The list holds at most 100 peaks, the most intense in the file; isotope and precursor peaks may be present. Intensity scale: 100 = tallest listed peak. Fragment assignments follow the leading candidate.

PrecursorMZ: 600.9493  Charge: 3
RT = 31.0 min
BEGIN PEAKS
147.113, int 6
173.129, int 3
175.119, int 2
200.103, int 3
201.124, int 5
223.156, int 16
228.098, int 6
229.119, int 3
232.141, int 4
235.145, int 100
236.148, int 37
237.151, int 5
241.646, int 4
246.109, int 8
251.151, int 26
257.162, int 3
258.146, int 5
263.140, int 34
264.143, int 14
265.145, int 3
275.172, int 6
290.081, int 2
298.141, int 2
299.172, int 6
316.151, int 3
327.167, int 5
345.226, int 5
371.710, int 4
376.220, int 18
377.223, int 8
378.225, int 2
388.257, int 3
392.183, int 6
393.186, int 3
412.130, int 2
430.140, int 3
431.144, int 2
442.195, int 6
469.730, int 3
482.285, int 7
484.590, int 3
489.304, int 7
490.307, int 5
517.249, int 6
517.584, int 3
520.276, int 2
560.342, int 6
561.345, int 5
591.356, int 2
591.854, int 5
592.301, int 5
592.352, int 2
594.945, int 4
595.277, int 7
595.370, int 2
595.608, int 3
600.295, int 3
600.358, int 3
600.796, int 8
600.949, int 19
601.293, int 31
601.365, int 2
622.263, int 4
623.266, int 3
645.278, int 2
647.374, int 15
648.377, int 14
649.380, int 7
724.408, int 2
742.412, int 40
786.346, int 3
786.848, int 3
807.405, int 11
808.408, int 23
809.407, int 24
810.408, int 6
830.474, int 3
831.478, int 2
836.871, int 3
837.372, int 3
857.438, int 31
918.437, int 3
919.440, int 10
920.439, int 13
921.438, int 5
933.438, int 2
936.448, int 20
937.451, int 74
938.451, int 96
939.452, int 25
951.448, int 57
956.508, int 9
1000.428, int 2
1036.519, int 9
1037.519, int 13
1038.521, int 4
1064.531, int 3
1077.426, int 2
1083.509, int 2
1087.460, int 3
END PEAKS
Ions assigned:
175.119  y1
232.141  y2
345.226  y3
482.285  y4
241.646  y4^2
595.370  y5
724.408  y6
1083.509  y9
786.346  y13^2
836.871  y14^2
1077.426  b9
951.448  y8-17
594.945  p-18^3
595.277  p-17^3
600.949  p^3
595.608  p-17^3+i
786.848  y13^2+i
837.372  y14^2+i
First choice: KTTEEEDEDELHIGR [very likely]
Modified residues: none | Molecular formula: C73H117N21O32
Likely also present: YVEC[Carbamidomethyl]SALTQK/2 at m/z 599.79, with y1 147.113, b2 263.140, y2 275.172, y3 376.220, b3 392.183, y4 489.304, y5 560.342, y6 647.374, y7 807.405, y8 936.448

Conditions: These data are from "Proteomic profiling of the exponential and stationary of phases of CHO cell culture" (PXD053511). The sample material stems from Cricetulus griseus. Sample details: strain: CHO-K1GS (non-antibody producing); material: cell pellet; medium: CD FortiCHO with 4 mM L-glutamine; treatment: cycloheximide before harvest; dose: 100 µg/ml for 5 min; time: 96 h (exponential phase). Protein digestion was performed with trypsin. Instrument: Orbitrap Eclipse, HCD.